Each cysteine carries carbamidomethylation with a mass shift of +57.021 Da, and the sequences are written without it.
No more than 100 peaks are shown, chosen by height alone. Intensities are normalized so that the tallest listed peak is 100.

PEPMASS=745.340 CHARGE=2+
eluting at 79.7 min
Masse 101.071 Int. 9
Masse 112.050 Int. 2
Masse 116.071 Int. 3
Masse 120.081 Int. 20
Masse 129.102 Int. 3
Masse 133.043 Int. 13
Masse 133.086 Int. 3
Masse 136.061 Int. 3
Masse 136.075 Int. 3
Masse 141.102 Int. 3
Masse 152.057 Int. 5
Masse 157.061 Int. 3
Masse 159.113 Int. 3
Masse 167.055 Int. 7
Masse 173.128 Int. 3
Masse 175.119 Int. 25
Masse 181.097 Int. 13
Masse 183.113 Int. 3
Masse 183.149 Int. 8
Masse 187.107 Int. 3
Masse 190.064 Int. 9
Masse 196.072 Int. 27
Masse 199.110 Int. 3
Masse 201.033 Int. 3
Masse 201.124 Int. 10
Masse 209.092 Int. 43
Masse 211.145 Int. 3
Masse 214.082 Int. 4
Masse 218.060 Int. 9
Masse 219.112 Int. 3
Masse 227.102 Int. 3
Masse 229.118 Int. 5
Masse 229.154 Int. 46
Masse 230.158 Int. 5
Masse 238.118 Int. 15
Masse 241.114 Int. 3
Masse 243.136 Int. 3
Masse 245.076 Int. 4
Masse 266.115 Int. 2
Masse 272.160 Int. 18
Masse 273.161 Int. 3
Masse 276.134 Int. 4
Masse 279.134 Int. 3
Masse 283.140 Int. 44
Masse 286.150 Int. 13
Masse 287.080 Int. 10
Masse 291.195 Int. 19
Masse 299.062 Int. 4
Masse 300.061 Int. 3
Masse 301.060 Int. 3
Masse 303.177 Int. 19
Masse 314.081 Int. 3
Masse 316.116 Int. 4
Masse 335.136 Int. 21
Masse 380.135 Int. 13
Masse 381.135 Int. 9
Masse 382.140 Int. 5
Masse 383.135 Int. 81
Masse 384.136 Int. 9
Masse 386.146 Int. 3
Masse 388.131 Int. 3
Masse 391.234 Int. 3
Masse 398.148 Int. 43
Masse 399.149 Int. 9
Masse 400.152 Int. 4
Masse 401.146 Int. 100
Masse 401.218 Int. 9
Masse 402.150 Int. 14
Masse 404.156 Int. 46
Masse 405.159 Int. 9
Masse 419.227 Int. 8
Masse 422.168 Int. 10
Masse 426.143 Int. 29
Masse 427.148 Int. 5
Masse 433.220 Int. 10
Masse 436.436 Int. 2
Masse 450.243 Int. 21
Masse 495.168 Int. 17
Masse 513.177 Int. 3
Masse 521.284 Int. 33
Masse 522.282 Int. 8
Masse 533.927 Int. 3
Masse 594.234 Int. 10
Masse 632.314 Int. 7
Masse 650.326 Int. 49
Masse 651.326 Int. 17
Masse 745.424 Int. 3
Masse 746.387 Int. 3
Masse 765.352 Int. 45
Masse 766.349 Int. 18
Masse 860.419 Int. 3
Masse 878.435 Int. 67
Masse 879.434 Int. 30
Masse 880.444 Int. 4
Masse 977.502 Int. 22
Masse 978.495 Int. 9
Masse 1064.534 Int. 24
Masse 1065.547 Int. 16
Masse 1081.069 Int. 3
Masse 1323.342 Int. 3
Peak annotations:
m/z 175.12: y1
m/z 303.18: y2
m/z 450.24: y3
m/z 521.28: y4
m/z 650.33: y5
m/z 765.35: y6
m/z 878.44: y7
m/z 977.50: y8
m/z 1064.53: y9
m/z 209.09: b2
m/z 266.12: b3
m/z 426.14: b4
m/z 513.18: b5
m/z 286.15: y2-NH3
m/z 433.22: y3-NH3
m/z 632.31: y5-H2O
m/z 860.42: y7-H2O
m/z 495.17: b5-H2O
m/z 594.23: b6-H2O
m/z 181.10: a2
m/z 238.12: a3
m/z 398.15: a4
m/z 159.11: SV-CO internal
m/z 187.11: SV internal
m/z 190.06: GC-CO internal
m/z 201.12: LD-CO internal
m/z 218.06: GC internal
m/z 219.11: AF internal
m/z 229.12: LD internal
m/z 245.08: DE internal
m/z 276.13: FQ internal
m/z 316.12: DEA internal
m/z 101.07: Imm-Q
m/z 120.08: Imm-F
m/z 133.04: Imm-C(cam)
m/z 399.15: a4 isotope
m/z 400.15: a4 2nd isotope
m/z 427.15: b4 isotope
m/z 651.33: y5 isotope
m/z 766.35: y6 isotope
m/z 879.43: y7 isotope
m/z 880.44: y7 2nd isotope
m/z 1065.55: y9 isotope
Candidates, best first: {"[Gln->pyro-Glu]-QPGCSVLDEAFQR": "very strong, 99%"}
Modified residues: cyclisation to pyroglutamate on the N-terminus
Elemental formula: C63H96N18O22S
Share of listed intensity explained: 53%
Bond coverage: 11 of 12
Protein match: Beta-hexosaminidase subunit alpha (HEXA, P06865)
Residues: 55-67
Protein's organism: Homo sapiens
Neutral mass: 1488.665 Da
Stretches of unproven order: Q1-P2

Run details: The sample was taken from Homo sapiens. Recorded for this sample: material: primary macrophages; treatment: uninfected; time: 6 h; extract: phosphopeptide enrichment (iron affinity); method: Q Exactive positive DDA top10 HCD, 110 min gradient. Fragmentation | HCD.